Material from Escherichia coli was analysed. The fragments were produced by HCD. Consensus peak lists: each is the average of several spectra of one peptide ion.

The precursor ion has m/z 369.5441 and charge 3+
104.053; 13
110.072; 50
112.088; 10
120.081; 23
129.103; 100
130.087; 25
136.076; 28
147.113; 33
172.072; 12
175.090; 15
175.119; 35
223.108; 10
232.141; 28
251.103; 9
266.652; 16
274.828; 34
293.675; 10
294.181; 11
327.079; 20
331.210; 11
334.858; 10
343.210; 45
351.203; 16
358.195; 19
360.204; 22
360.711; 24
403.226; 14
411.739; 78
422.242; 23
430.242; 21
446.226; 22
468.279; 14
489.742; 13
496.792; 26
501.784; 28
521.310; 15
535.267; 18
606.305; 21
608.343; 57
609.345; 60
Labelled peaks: [(110.072, "Imm-H"), (112.088, "Imm-R-NH3"), (172.072, "b2"), (175.119, "y1"), (274.828, "y7+++"), (293.675, "y5++"), (343.210, "y6++"), (403.226, "y7-NH3++"), (411.739, "y7++"), (430.242, "y4"), (468.279, "y8++"), (496.792, "y9++")]
Putative peptide: NGLHVRPASR [confident]
Modifications: none
Monoisotopic mass: 1105.6105 Da
Explained intensity: 34%
Bond coverage: 7 of 9
Protein match: PEP-dependent dihydroxyacetone kinase, phosphoryl donor subunit DhaM (dhaM, P37349)
Location: 166-175
Order not shown by the fragments: P7-S9